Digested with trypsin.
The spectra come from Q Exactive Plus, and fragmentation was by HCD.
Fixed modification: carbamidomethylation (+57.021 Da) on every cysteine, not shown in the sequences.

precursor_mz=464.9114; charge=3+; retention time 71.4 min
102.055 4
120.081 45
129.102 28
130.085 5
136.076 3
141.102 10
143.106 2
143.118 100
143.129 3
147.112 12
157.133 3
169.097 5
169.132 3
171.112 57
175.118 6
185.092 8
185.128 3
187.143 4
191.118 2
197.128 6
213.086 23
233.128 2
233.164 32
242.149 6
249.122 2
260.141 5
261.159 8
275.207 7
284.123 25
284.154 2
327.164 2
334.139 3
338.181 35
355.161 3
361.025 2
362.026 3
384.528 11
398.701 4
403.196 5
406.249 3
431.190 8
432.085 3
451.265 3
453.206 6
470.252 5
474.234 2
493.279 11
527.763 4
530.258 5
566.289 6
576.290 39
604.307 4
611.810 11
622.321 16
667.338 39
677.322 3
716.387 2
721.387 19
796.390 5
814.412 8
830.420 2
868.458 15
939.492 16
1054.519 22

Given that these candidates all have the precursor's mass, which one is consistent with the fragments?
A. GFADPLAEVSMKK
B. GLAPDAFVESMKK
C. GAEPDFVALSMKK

Candidate B: GLAPDAFVESMKK. b and y ions matched in the spectrum: 5 for A, 15 for B and 5 for C.

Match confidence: near certain
Assignments:
imm. E: 102.055
imm. F: 120.081
y1-H2O: 129.102
y1-NH3: 130.085
internal-AP-CO: 141.102
a2: 143.118
y1: 147.112
internal-LA-CO: 157.133
internal-AP: 169.097
b2: 171.112
internal-PD-CO: 185.092
internal-LA: 185.128
internal-PD: 213.086
b3: 242.149
internal-MK: 260.141
y2: 275.207
internal-APD: 284.123
internal-DAF: 334.139
internal-APDA: 355.161
y10(3+): 384.528
y3: 406.249
internal-PDAF: 431.190
y8(2+): 470.252
y4: 493.279
y9(2+): 527.763
internal-PDAFV: 530.258
y10(2+): 576.290
y5-H2O: 604.307
y11(2+): 611.810
y5: 622.321
y6: 721.387
y7: 868.458
y8: 939.492
y9: 1054.519
Another precursor seems to contribute: LFTIDYR/2 at m/z 464.25, with y1 175.118, b2 261.159, y2 338.181, y3 453.206, y4 566.289, y5 667.338, y6 814.412